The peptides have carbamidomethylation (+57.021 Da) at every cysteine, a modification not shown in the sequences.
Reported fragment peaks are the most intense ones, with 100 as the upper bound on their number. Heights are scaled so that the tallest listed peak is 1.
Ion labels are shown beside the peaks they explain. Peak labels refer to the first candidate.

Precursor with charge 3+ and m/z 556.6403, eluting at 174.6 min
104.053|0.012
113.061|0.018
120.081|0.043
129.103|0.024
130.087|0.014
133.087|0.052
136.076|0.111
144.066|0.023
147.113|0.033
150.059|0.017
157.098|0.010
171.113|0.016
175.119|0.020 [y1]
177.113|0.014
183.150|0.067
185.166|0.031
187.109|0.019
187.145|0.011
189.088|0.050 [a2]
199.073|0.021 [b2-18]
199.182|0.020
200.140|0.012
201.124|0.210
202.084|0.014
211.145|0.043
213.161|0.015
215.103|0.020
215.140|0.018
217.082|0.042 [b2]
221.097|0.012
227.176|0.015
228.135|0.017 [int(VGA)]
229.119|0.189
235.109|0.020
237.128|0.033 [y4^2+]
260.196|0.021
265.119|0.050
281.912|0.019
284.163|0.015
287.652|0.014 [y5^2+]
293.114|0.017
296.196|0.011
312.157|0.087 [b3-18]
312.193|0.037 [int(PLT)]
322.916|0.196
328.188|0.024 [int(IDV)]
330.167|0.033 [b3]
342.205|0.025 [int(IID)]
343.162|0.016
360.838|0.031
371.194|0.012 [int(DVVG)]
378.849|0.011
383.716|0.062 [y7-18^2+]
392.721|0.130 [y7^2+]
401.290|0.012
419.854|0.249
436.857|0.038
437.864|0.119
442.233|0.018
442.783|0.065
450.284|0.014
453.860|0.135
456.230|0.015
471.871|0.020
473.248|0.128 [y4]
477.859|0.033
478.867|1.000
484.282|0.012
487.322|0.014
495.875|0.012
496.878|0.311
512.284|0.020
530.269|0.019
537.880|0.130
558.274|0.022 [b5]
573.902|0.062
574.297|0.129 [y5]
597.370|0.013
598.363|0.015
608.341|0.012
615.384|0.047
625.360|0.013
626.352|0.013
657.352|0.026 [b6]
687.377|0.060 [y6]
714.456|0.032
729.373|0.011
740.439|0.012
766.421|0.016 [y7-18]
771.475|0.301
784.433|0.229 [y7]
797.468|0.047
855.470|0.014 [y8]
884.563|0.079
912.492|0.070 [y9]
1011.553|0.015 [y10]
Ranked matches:
1. DTIIDVVGAPLTPNSR | 99%
Molecular formula: C72H122N20O25; Matched intensity: 23%; Species: Homo sapiens; Observed mass: 1666.899 Da; Order not fixed by the main ion series: D1-T2, I4-D5, P13-S15

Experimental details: Sample source (organism): Homo sapiens. The digest was prepared with trypsin. Method used for fragmentation: HCD.